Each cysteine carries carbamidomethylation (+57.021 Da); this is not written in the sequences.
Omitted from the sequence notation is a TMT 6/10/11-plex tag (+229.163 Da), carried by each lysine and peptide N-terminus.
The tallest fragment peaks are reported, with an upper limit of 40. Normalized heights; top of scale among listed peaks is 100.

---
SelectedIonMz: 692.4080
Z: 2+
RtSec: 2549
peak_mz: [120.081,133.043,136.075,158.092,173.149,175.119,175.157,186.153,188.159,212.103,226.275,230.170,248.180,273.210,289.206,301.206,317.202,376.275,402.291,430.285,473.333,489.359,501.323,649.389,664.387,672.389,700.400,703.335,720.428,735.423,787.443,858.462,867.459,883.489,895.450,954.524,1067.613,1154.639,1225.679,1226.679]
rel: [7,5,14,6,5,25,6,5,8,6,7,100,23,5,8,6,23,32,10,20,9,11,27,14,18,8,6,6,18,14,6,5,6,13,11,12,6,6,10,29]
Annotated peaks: 376.275 -> y1 +K; 489.359 -> y2 +L; 649.389 -> y3 +C; 720.428 -> y4 +A; 883.489 -> y5 +Y; 954.524 -> y6 +A; 1067.613 -> y7 +L; 317.202 -> b1 +S; 430.285 -> b2 +L; 501.323 -> b3 +A; 664.387 -> b4 +Y; 735.423 -> b5 +A; 895.450 -> b6 +C; 289.206 -> a1; 402.291 -> a2; 473.333 -> a3; 867.459 -> a6; 133.043 -> imm(C(cam)); 136.075 -> imm(Y); 230.170 -> intact tag
Best hit: SLAYACLK
Chance of being right: 0.99
Alternatives: none in contention
PTMs: only the fixed ones; Intensity explained: 67%; Protein's organism: Homo sapiens; Neutral mass: 1382.801 Da; Cleavage: one end was not made by the enzyme; Order taken from the database: none

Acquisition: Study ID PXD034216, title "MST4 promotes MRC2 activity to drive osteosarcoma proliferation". Organism: Homo sapiens. Experimental condition: strain: SaOS-2; material: osteosarcoma cells; tmt mix: MST4 overexpression and empty vector control, three replicates each. Digestion enzyme: trypsin. The spectra come from Orbitrap Fusion, and fragmentation was by HCD.